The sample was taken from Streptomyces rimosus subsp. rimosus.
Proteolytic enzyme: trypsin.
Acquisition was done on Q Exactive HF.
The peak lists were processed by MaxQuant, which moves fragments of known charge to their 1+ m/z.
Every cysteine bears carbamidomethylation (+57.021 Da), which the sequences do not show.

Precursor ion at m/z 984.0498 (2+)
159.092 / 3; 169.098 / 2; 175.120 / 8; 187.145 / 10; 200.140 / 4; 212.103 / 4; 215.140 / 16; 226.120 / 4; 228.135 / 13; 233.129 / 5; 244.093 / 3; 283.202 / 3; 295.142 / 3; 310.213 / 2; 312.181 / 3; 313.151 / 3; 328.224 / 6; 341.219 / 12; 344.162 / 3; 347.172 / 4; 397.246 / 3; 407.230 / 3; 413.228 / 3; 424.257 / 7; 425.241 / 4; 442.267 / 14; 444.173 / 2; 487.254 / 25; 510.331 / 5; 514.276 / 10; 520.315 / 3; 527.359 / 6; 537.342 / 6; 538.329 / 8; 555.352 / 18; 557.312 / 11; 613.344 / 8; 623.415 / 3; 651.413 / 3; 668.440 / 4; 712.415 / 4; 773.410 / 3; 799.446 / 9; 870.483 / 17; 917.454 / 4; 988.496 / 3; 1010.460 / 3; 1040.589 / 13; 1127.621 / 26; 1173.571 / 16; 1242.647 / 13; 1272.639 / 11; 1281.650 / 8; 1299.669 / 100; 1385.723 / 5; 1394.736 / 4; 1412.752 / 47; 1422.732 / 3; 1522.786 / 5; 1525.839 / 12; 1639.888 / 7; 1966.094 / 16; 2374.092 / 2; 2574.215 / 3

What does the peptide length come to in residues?
The peptide is 19 residues long.

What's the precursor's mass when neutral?
1966.085 Da [(m/z − 1.00728) × 2].

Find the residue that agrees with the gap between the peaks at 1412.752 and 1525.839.
Subtraction gives 113.087, which matches the residue mass of leucine or isoleucine (L/I) (113.084).

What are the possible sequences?
TLLNLIGDSGIASVVTTHR (prob. 0.99)

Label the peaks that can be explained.
  175.120 y1
  187.145 a2
  200.140 int LN-CO
  215.140 b2
  228.135 int LN
  310.213 b3-H2O
  312.181 y2
  328.224 b3
  341.219 int LLN
  413.228 y3
  424.257 b4-H2O
  425.241 b4-NH3
  442.267 b4
  514.276 y4
  527.359 a5
  537.342 b5-H2O
  538.329 b5-NH3
  555.352 b5
  613.344 y5
  651.413 b6-NH3
  668.440 b6
  712.415 y6
  799.446 y7
  870.483 y8
  1040.589 y10
  1127.621 y11
  1242.647 y12
  1281.650 y13-H2O
  1299.669 y13
  1394.736 y14-H2O
  1412.752 y14
  1525.839 y15
  1639.888 y16

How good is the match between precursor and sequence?
The m/z should be 984.0496 in theory, so the error is +0.2 ppm.